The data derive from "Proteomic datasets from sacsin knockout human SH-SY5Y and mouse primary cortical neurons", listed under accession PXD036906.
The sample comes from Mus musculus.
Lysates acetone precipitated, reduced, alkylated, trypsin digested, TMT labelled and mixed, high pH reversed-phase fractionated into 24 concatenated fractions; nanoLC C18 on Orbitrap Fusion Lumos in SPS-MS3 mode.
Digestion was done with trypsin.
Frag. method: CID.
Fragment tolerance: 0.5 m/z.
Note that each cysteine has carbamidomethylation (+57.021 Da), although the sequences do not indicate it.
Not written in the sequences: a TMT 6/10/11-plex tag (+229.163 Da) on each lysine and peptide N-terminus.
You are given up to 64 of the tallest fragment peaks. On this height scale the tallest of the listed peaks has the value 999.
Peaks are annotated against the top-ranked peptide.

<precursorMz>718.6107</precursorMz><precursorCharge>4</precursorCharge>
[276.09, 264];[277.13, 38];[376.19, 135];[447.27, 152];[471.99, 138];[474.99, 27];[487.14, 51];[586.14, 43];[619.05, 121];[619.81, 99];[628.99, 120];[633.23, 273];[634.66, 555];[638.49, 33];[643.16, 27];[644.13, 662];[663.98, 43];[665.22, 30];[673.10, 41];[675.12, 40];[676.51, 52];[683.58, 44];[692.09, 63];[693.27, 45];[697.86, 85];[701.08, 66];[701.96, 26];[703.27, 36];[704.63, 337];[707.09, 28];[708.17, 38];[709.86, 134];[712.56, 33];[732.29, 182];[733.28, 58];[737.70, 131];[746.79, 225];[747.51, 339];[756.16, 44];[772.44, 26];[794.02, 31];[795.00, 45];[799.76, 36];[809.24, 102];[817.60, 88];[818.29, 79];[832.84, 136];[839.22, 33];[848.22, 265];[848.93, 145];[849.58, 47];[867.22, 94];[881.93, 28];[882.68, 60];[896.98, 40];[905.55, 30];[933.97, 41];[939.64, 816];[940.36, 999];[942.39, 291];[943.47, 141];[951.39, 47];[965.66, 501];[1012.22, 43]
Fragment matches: 376.19 y1 +K, 447.27 y2 +A, 633.23 y3 +W, 732.29 y4 +V, 942.39 y6 +PL, 817.60 y12(2+), 619.05 b7(2+), 848.22 b11(2+), 965.66 b13(2+) +PH, 644.13 b13(3+), 832.84 b18(3+), 747.51 b9(2+) or b16(3+), 733.28 y4 iso1, 943.47 y6 iso1
First choice: RDNWFCEPCSNPHPLVWAK, probability 0.99
Modified residues: only the fixed ones
Chemical formula: C124[13C]8H193N33[15N]2O33S2
Monoisotopic mass: 2870.4151 Da
Precursor mass error: -0.5 ppm
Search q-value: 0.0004
Protein: Protein kinase C binding protein 1 (Zmynd8, Q80Y82)
Protein positions: 290-308
Species: Mus musculus
Observed mass: 2870.414 Da
Stretches of unproven order: R1-E7, P8-N11, P12-H13, P14-L15